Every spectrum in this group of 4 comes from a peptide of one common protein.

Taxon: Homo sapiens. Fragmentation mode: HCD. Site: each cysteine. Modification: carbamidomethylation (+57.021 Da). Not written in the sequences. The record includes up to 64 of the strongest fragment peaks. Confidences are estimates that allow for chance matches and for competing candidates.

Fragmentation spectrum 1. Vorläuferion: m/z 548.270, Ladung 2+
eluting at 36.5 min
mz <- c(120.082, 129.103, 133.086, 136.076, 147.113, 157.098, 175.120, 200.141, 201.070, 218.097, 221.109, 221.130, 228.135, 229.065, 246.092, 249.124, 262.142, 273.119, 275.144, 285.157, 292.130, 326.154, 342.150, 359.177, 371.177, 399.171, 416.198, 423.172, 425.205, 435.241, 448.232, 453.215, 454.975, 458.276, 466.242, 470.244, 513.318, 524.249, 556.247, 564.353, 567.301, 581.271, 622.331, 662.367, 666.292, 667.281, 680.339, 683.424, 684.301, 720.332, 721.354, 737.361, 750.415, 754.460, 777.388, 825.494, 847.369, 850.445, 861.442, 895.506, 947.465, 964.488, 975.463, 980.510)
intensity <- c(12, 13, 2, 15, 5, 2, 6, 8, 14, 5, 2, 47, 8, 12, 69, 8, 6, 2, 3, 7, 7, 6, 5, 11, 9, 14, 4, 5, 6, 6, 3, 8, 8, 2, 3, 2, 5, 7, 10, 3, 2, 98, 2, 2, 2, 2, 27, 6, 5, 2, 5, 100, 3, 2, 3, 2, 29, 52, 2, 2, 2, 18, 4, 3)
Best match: MNLGVGAYRD [high, 99%]
Peak labels:
737.361,y7
581.271,y5
246.092,b2
850.445,y8
680.339,y6
964.488,y9
136.076,Imm-Y
399.171,b4-NH3
129.103,GV-CO internal
229.065,b2-NH3
359.177,b3
453.215,y3
228.135,NL internal
200.141,NL-CO internal
285.157,NLG internal
524.249,y4
292.130,GAY internal
218.097,a2
342.150,b3-NH3
416.198,b4
448.232,GAYR internal
157.098,GV internal
273.119,y2-NH3
947.465,y9-NH3
720.332,y7-NH3

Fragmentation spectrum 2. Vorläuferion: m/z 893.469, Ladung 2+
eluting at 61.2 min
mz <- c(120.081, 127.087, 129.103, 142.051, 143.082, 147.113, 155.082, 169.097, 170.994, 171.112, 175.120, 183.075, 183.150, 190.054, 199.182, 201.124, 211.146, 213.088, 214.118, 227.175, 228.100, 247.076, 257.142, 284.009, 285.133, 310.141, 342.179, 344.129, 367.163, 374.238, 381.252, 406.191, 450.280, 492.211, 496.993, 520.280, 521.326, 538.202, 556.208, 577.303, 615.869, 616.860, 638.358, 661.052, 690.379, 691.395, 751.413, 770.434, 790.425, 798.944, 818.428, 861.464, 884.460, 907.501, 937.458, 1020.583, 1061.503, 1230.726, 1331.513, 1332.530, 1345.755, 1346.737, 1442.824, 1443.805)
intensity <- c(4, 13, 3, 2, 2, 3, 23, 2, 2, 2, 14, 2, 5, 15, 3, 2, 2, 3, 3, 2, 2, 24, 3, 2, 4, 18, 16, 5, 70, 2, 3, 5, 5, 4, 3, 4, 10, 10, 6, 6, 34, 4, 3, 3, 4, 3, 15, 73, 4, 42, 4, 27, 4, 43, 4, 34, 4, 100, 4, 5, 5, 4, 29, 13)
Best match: (+42.01)-M(+15.99)GPPDPILGVTEAFKR [high, 99%]
Peak labels:
1230.726,y11
770.434,y14^2
367.163,GPPD internal
907.501,y8
798.944,y15^2
1020.583,y9
615.869,y11^2
861.464,p-CH4SO^2
247.076,b2
155.082,GP internal
310.141,PPD internal
751.413,y6
190.054,b1
175.120,y1
127.087,GP-CO internal
538.202,b5-H2O
521.326,y4
556.208,b5
1345.755,y12
344.129,b3
450.280,y3
183.150,PI-CO internal
884.460,p-H2O^2
790.425,y15-NH3^2
120.081,Imm-F
520.280,PPDPI internal
492.211,b5-CH4SO
381.252,PILG internal
213.088,PD internal
199.182,IL-CO internal
183.075,b2-CH4SO
201.124,VT internal
211.146,PI internal
227.175,IL internal
171.112,LG internal

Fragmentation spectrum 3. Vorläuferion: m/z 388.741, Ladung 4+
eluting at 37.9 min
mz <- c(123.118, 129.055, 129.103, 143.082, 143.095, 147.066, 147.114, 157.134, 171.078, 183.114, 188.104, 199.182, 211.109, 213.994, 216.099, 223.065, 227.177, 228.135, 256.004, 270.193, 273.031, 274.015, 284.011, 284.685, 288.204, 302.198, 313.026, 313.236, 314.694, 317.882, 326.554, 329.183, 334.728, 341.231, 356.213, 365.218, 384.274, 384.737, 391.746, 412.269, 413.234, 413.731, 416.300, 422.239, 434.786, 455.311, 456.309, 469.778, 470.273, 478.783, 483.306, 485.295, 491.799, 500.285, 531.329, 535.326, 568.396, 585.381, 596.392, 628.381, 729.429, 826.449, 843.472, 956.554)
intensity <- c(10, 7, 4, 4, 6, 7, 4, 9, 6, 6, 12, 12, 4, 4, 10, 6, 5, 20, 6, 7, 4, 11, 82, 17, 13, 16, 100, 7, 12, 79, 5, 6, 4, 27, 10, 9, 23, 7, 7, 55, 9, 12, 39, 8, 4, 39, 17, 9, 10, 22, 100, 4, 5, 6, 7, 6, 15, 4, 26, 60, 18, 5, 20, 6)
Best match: RIAAAILNTPDLRK [high, 99%]
Peak labels:
483.306,b5
628.381,y5
412.269,b4
455.311,a5
416.300,y3
341.231,b3
596.392,b6
384.274,a4
478.783,y8^2
228.135,LN internal
843.472,y7
729.429,y6
568.396,a6
188.104,NT-CO internal
314.694,y5^2
199.182,IL-CO internal
413.731,y7-NH3^2
356.213,y6-H2O^2
470.273,y8-NH3^2
216.099,NT internal
469.778,y8-H2O^2
365.218,y6^2
413.234,y7-H2O^2
422.239,y7^2
270.193,b2
313.236,a3
531.329,y4
329.183,LNT internal
956.554,y8
535.326,y9^2
826.449,y7-NH3
227.177,IL internal
143.082,AA internal
129.103,y1-H2O
147.114,y1

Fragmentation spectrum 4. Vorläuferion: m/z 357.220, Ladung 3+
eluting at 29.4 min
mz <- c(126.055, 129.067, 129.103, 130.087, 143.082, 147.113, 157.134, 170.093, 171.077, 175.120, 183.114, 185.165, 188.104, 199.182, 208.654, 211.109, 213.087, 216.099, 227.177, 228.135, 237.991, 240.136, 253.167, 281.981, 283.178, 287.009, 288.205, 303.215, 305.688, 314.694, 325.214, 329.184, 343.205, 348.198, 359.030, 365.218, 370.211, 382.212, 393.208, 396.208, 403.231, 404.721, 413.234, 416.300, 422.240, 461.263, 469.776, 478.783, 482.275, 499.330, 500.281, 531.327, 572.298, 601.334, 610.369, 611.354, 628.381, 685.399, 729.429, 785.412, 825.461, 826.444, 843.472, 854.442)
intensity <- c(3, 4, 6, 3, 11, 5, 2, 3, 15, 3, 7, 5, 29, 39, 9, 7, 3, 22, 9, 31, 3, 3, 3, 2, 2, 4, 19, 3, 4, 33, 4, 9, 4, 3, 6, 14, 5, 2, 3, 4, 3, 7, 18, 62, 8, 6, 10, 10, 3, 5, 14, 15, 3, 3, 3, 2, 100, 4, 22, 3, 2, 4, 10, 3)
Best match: ILNTPDLRK [high, 99%]
Peak labels:
628.381,y5
416.300,y3
199.182,a2
314.694,y5^2
228.135,LN internal
188.104,NT-CO internal
729.429,y6
216.099,NT internal
413.234,y7-H2O^2
531.327,y4
365.218,y6^2
478.783,y8^2
843.472,y7
469.776,y8-H2O^2
208.654,y3^2
227.177,b2
329.184,LNT internal
422.240,y7^2
129.103,y1-H2O
147.113,y1
305.688,y5-H2O^2
826.444,y7-NH3
482.275,PDLR internal
303.215,y2
213.087,PD internal
130.087,y1-NH3
610.369,y5-H2O
611.354,y5-NH3
825.461,y7-H2O

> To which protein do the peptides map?
Aspartate aminotransferase, mitochondrial (GOT2, P00505).

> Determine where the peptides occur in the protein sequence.
MGPPDPILGVTEAFKR (38-53), MNLGVGAYRD (60-69), RIAAAILNTPDLRK (325-338), ILNTPDLRK (330-338).

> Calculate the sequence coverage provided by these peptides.
Residue count: 40 covered of 430 total (9%).